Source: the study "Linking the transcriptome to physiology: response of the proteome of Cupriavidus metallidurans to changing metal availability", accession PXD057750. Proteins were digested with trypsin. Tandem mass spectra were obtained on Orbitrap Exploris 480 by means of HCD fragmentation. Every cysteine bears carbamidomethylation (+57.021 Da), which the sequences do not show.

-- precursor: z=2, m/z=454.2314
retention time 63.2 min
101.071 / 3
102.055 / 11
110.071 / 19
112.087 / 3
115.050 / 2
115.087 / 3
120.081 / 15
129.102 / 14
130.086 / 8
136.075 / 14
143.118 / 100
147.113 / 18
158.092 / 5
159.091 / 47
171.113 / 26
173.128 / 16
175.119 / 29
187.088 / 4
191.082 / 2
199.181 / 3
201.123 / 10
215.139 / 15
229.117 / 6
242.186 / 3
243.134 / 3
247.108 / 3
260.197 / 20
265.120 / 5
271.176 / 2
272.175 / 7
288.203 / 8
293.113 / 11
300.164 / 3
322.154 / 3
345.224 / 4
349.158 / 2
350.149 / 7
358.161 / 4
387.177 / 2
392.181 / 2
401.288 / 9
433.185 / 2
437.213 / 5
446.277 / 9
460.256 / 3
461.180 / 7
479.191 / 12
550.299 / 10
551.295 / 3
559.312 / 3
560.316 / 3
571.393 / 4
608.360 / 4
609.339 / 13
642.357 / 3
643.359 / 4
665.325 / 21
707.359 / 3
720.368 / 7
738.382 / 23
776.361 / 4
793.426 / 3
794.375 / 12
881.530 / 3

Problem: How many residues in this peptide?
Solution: Length: 7 residues.

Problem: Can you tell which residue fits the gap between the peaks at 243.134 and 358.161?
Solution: Gap of 115.027 observed, consistent with residue mass 115.027 for aspartate (D).

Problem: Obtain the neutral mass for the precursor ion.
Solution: 906.448 Da, calculated as (m/z − 1.00728) × 2.

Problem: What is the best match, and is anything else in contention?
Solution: LEDLFDR
Probability: 0.98
Also possible: nothing close

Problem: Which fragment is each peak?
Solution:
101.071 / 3 n/a
102.055 / 11 imm E
110.071 / 19 n/a
112.087 / 3 imm R-NH3
115.050 / 2 n/a
115.087 / 3 n/a
120.081 / 15 imm F
129.102 / 14 n/a
130.086 / 8 n/a
136.075 / 14 n/a
143.118 / 100 n/a
147.113 / 18 n/a
158.092 / 5 y1-NH3
159.091 / 47 n/a
171.113 / 26 n/a
173.128 / 16 n/a
175.119 / 29 y1
187.088 / 4 n/a
191.082 / 2 n/a
199.181 / 3 n/a
201.123 / 10 n/a
215.139 / 15 a2
229.117 / 6 n/a
242.186 / 3 n/a
243.134 / 3 b2
247.108 / 3 n/a
260.197 / 20 n/a
265.120 / 5 n/a
271.176 / 2 n/a
272.175 / 7 n/a
288.203 / 8 n/a
293.113 / 11 n/a
300.164 / 3 n/a
322.154 / 3 n/a
345.224 / 4 n/a
349.158 / 2 n/a
350.149 / 7 n/a
358.161 / 4 b3
387.177 / 2 n/a
392.181 / 2 n/a
401.288 / 9 n/a
433.185 / 2 n/a
437.213 / 5 y3
446.277 / 9 n/a
460.256 / 3 n/a
461.180 / 7 n/a
479.191 / 12 n/a
550.299 / 10 y4
551.295 / 3 n/a
559.312 / 3 n/a
560.316 / 3 n/a
571.393 / 4 n/a
608.360 / 4 n/a
609.339 / 13 n/a
642.357 / 3 n/a
643.359 / 4 n/a
665.325 / 21 y5
707.359 / 3 n/a
720.368 / 7 n/a
738.382 / 23 n/a
776.361 / 4 y6-H2O
793.426 / 3 n/a
794.375 / 12 y6
881.530 / 3 n/a